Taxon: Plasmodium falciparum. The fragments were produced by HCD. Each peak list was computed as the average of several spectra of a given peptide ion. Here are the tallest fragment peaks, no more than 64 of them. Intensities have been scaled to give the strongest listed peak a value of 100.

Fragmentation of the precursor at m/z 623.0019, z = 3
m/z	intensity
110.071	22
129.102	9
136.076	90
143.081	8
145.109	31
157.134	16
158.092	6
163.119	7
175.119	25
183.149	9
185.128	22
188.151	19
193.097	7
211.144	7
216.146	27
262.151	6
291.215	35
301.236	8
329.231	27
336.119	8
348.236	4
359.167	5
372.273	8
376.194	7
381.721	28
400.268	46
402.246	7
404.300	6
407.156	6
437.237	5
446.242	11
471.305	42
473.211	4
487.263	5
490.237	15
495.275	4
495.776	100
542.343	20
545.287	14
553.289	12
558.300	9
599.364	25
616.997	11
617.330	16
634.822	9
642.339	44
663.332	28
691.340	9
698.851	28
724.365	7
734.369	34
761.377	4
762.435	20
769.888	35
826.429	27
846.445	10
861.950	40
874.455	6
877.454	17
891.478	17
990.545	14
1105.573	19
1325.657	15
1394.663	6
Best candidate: [iTRAQ4plex]-ALAAAGYDVEK[iTRAQ4plex]NNSR (very high, 99%)
Modifications: an iTRAQ 4-plex tag on the N-terminus and an iTRAQ 4-plex tag on K11
Formula: C74[13C]6H131N23[15N]2O26
Monoisotopic mass: 1865.9839 Da
Explained intensity: 77%
Order not shown by the fragments: none
Annotated peaks:
110.071	22	?
129.102	9	?
136.076	90	imm(Y)
143.081	8	int(AA)
145.109	31	whole tag
157.134	16	int(LA-CO)
158.092	6	y1-NH3
163.119	7	?
175.119	25	y1
183.149	9	?
185.128	22	int(LA)
188.151	19	a1
193.097	7	?
211.144	7	?
216.146	27	b1
262.151	6	y2
291.215	35	?
301.236	8	a2
329.231	27	b2
336.119	8	int(GYD)
348.236	4	?
359.167	5	y3-NH3
372.273	8	a3
376.194	7	y3
381.721	28	y5++
400.268	46	b3
402.246	7	int(EK[iTRAQ4plex])
404.300	6	?
407.156	6	int(AGYD)
437.237	5	y6-H2O++
446.242	11	y6++
471.305	42	b4
473.211	4	y4-NH3
487.263	5	y7-NH3++
490.237	15	y4
495.275	4	?
495.776	100	y7++
542.343	20	b5
545.287	14	?
553.289	12	y8++
558.300	9	?
599.364	25	b6
616.997	11	prec-H2O+++
617.330	16	prec-NH3+++
634.822	9	y9++
642.339	44	?
663.332	28	y10++
691.340	9	?
698.851	28	y11++
724.365	7	?
734.369	34	y12++
761.377	4	y13-NH3++
762.435	20	?
769.888	35	y13++
826.429	27	y14++
846.445	10	?
861.950	40	?
874.455	6	y6-NH3
877.454	17	b8
891.478	17	y6
990.545	14	y7
1105.573	19	b10
1325.657	15	y10
1394.663	6	?